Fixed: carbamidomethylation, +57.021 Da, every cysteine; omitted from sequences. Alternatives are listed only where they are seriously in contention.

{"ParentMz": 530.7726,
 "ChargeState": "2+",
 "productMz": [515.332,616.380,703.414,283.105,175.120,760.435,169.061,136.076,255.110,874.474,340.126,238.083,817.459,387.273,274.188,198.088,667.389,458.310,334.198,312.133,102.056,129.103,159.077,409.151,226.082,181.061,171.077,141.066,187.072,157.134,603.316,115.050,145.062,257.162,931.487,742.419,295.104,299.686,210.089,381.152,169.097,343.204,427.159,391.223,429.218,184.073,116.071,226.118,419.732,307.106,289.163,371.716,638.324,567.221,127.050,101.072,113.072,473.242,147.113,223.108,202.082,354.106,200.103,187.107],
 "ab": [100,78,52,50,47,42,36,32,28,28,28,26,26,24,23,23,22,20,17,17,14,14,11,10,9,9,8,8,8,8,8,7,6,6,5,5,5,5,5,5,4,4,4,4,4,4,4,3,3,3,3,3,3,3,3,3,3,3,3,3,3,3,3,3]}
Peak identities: 175.120 (y_1+); 274.188 (y_2+); 387.273 (y_3+); 458.310 (y_4+); 515.332 (y_5+); 616.380 (y_6+); 703.414 (y_7+); 760.435 (y_8+); 817.459 (y_9+); 874.474 (y_10+); 187.072 (b_2+); 257.162 (y_2-NH3+); 299.686 (y_6-H2O++); 343.204 (y_7-H2O++); 742.419 (y_8-H2O+); 371.716 (y_8-H2O++); 169.061 (b_2-H2O+); 226.082 (b_3-H2O+); 283.105 (b_4-H2O+); 340.126 (b_5-H2O+); 427.159 (b_6-H2O+); 102.056 (a_1+); 159.077 (a_2+); 115.050 (internal GG); 127.050 (internal GS-H2O); 145.062 (internal GS); 184.073 (internal GGS-H2O); 202.082 (internal GGS)
Rank 1: EGGGGSTGAIVR (0.99)
Molecular formula: C42H73N15O17
Calculated mass: 1059.5309 Da
Explained intensity: 68%
Bond coverage: 10 of 11
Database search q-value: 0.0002
Precursor neutral mass: 1059.531 Da

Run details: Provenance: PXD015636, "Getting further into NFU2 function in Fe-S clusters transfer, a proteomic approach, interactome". The sample is from Arabidopsis thaliana. The study maps the protein interaction partners of the chloroplast iron-sulfur cluster transfer protein NFU2 in Arabidopsis. GFP-tagged protein complexes from crosslinked seedlings were captured by anti-GFP co-immunoprecipitation and identified by shotgun proteomics. Sample details: material: aerial tissues of seedlings; time: 2 weeks old; extract: anti-GFP co-immunoprecipitation after formaldehyde crosslinking. Enzyme: trypsin. Spectra were acquired on Q Exactive. Fragments with a clear isotope pattern were recalculated as singly charged ions.